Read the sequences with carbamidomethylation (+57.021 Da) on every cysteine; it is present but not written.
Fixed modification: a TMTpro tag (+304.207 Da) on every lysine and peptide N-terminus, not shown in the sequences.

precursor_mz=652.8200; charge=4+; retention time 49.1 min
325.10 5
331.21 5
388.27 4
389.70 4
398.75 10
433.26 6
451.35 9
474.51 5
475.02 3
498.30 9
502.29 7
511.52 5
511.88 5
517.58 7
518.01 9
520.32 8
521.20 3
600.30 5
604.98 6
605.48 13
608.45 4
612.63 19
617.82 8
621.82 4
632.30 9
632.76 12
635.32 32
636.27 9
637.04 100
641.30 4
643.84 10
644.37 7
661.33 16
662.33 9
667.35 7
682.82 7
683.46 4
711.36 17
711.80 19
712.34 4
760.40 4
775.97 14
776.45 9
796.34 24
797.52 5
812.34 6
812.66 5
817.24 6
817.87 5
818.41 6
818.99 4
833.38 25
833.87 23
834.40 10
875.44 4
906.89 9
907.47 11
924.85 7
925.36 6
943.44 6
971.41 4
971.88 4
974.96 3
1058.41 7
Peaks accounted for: 498.30 = y4 | 661.33 = y5 +Y | 760.40 = y6 +V | 875.44 = y7 +D | 711.80 = y10^2+ +GGK | 775.97 = y11^2+ +E | 518.01 = y11^3+ | 833.38 = y12^2+ +D | 906.89 = y13^2+ +F | 433.26 = b2 +AG | 520.32 = b3 +S | 667.35 = b4 +M[Oxidation] | 796.34 = b5 +E | 398.75 = b5^2+ | 943.44 = b6 +F | 1058.41 = b7 +D | 502.29 = b3-H2O | 521.20 = b3 isotope | 662.33 = y5 isotope | 797.52 = b5 isotope
Candidate: AGSM[Oxidation]EFDEGGKDVYGHER
Estimated probability: 0.99
Elemental formula: C99[13C]14H172N26[15N]4O38S | Calculated mass: 2607.2521 Da | Mass error: -0.4 ppm | Matched intensity: 32% | Backbone bonds with an ion: 11 of 17 | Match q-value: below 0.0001 | Protein's organism: Streptomyces formicae

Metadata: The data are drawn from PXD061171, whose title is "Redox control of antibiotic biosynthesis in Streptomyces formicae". The sample was prepared from Streptomyces formicae. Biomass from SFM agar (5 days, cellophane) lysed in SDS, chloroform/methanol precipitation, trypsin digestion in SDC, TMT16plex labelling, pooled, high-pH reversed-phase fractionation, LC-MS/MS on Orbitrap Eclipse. Digest: trypsin. The instrument was Orbitrap Eclipse, and the fragmentation method was CID. MS2 resolution: low (0.5 m/z tolerance).